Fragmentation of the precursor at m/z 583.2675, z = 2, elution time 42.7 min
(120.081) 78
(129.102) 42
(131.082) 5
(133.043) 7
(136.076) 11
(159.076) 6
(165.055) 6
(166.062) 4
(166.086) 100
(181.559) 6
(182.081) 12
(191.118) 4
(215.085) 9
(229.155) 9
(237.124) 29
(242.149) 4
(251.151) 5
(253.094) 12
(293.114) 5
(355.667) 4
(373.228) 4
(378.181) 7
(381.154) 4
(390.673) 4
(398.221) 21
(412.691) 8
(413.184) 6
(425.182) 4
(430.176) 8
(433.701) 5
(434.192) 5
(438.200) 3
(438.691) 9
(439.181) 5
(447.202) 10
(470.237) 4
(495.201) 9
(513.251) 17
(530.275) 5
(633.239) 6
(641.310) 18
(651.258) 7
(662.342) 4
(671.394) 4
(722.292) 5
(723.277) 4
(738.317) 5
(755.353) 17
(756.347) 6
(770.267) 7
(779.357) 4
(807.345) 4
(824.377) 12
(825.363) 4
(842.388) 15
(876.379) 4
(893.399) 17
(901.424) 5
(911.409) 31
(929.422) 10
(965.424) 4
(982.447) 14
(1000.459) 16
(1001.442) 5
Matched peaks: y(1) +F = 166.086, y(2) +A = 237.124, b(3) +FLH = 398.221, b(4) +D = 513.251, b(5) +Q = 641.310, b(6) +N = 755.353, b(6)^2+ = 378.181, b(7) +S = 842.388, b(8) +S = 929.422, b(9) +A = 1000.459, y(9)-NH3 = 1001.442, b(7)-H2O = 824.377, b(7)-NH3 = 825.363, b(7)-H2O^2+ = 412.691, b(7)-NH3^2+ = 413.184, b(8)-H2O = 911.409, b(9)-H2O = 982.447, a(8) = 901.424, internal SA-CO = 131.082, internal SA = 159.076, internal LH = 251.151, internal HD = 253.094, internal HDQ = 381.154, internal HDQN = 495.201, imm F = 120.081
Best candidate: FLHDQNSSAF
Confidence in the match: 0.99
Chemical formula: C52H72N14O17
Theoretical neutral mass: 1164.5200 Da
Error: +0.4 ppm
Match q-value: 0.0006
Protein match: SURP and G-patch domain-containing protein 2 (SUGP2, Q8IX01)
Residues: 818-827
Protein's organism: Homo sapiens
Neutral mass: 1164.520 Da
Order not shown by the fragments: F1-H3

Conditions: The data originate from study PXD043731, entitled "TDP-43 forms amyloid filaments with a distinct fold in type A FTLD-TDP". The sample was obtained from Homo sapiens. Proteolysis: chymotrypsin. The measurements used Orbitrap Eclipse as the mass spectrometer and HCD for fragmentation.